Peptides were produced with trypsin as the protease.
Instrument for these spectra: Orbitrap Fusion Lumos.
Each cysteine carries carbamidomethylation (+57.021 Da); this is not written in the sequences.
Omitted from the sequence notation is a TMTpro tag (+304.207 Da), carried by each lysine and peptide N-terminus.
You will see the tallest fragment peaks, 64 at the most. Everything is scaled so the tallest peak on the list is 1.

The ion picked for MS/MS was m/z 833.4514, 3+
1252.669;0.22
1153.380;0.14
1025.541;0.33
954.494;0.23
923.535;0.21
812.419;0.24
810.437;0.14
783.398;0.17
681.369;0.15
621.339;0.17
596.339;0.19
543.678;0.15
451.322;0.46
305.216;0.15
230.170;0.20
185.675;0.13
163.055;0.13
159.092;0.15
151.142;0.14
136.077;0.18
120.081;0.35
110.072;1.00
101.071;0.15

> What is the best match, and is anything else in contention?
YQSEAAALNHWLQCAK (90%)

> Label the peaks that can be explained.
* 101.071 = imm(Q)
* 110.072 = imm(H)
* 136.077 = imm(Y)
* 159.092 = imm(W)
* 305.216 = whole tag
* 451.322 = y1
* 596.339 = b2
* 810.437 = y4
* 812.419 = b4
* 923.535 = y5
* 954.494 = b6
* 1025.541 = b7
* 1252.669 = b9

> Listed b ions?
b2, b4, b6, b7 and b9.

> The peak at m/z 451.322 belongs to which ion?
What appears at m/z 451.322 is y1, namely the last residue (K), charge 1+.

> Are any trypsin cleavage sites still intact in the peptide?
None were missed.

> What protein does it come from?
Nesprin-1 (Syne1, Q6ZWR6), residues 6803 to 6818.